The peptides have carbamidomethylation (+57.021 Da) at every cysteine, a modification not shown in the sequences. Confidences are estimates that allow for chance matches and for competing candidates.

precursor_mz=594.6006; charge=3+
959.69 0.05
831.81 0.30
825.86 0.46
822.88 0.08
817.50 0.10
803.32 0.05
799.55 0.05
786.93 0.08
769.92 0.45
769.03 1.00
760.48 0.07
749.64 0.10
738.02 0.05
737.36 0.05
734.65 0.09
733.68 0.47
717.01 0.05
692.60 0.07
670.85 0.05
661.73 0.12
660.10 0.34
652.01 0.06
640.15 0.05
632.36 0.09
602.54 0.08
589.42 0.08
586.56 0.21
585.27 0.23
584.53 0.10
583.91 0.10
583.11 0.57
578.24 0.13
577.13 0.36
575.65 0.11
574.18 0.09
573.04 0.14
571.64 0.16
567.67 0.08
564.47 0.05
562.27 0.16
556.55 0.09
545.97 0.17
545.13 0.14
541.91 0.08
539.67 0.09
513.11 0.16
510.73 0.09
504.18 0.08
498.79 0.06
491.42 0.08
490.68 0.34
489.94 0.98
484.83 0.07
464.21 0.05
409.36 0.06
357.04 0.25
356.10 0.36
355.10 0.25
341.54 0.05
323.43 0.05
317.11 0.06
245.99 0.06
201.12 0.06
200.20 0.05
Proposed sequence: MNAM[+15.9949]NNASDNASELKR
P(correct): 0.99
Not ruled out: none found
Formula: C68H116N24O28S2
Calculated monoisotopic mass: 1780.7832 Da
Precursor error: -1.8 ppm
Protein: F-ATPase gamma subunit (KP509_22G059100, A0A8T2S5K9)
Location: 339-354
Protein's organism: Ceratopteris richardii
Observed mass: 1780.780 Da
Order not fixed by the main ion series: S8-D9, N10-A11, S12-R16
Marked peaks:
ion	m/z
b(2)	245.99
b(3)	317.11
y(7) 2+	409.36
b(4)	464.21
y(9) 2+	510.73
y(14) 3+	513.11
y(10) 2+	545.97
b(11) 2+	575.65
y(5)	632.36
y(12) 2+	660.10
y(13) 2+	733.68
y(14) 2+	769.03
y(7)-H2O	799.55
y(7)	817.50
y(15) 2+	825.86

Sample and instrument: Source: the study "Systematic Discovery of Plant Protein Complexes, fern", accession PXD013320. The sample under study is from Ceratopteris richardii. Experimental condition: run type: fraction series; material: frond extract; extract: native extract, size exclusion chromatography. For digestion, trypsin was used. Analysis was carried out on Orbitrap Fusion. Expect fragment mass errors of up to 0.5 m/z.